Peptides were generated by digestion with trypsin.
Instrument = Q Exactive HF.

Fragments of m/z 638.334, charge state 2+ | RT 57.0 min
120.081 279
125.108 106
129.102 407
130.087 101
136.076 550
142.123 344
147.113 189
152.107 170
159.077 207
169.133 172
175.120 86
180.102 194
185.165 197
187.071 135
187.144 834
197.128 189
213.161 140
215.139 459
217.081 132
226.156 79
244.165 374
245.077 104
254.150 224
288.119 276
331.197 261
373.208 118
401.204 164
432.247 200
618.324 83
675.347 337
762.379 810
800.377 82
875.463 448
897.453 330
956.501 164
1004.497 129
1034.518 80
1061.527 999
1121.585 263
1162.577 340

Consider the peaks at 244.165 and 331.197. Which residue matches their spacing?
gap=87.032; residue=serine (S); residue mass=87.032

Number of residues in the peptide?
It contains 12 residues.

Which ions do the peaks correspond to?
147.113 [y1+ +K]; 244.165 [y2+ +P]; 331.197 [y3+ +S]; 432.247 [y4+ +T]; 618.324 [y5+ +W]; 675.347 [y6+ +G]; 762.379 [y7+ +S]; 875.463 [y8+ +L]; 1004.497 [y9+ +E]; 1061.527 [y10+ +G]; 1162.577 [y11+ +T]; 215.139 [b2+ +LT]; 401.204 [b4+ +GE]; 129.102 [y1-H2O+]; 130.087 [y1-NH3+]; 226.156 [y2-H2O+]; 197.128 [b2-H2O+]; 254.150 [b3-H2O+]; 187.144 [a2+]; 373.208 [a4+]; 159.077 [int. TG]; 187.071 [int. GE]; 288.119 [int. TGE]

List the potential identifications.
LTGELSGWTSPK, probability 99%